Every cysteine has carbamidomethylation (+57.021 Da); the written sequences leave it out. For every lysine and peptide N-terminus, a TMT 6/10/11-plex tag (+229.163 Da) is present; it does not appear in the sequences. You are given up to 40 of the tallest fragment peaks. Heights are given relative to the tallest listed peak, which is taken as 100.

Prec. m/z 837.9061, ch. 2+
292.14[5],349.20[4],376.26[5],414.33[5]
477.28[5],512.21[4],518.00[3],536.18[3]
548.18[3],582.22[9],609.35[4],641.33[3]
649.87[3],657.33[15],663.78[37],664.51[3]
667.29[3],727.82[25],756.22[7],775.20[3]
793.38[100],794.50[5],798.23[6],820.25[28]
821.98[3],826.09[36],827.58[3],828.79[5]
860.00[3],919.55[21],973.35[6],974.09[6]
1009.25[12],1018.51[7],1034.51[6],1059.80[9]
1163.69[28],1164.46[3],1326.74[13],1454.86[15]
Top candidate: AIGWYVDEYQMA - almost certain
PTMs: only the fixed ones
Formula: C75[13C]4H112N15[15N]O22S
Monoisotopic mass: 1673.7962 Da
Mass error: +0.8 ppm
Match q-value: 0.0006
Residues whose order the peaks leave open: A1-I2, G3-W4, M11-A12
Assigned peaks: {"y(3)": 349.20, "b(2)": 414.33, "y(4)": 512.21, "y(5)": 641.33, "b(4)": 657.33, "y(6)": 756.22, "b(5)": 820.25, "b(6)": 919.55, "y(8)": 1018.51, "b(7)": 1034.51, "b(8)": 1163.69, "b(9)": 1326.74, "b(10)": 1454.86}

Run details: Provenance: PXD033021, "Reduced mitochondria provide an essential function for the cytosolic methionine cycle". Sample species: Paratrimastix pyriformis. The sample: material: cells; tmt channels: differential centrifugation subcellular fractions (LOPIT). Proteins were digested with trypsin. Spectra were recorded on Orbitrap Fusion using CID fragmentation. Expect fragment mass errors of up to 0.5 m/z.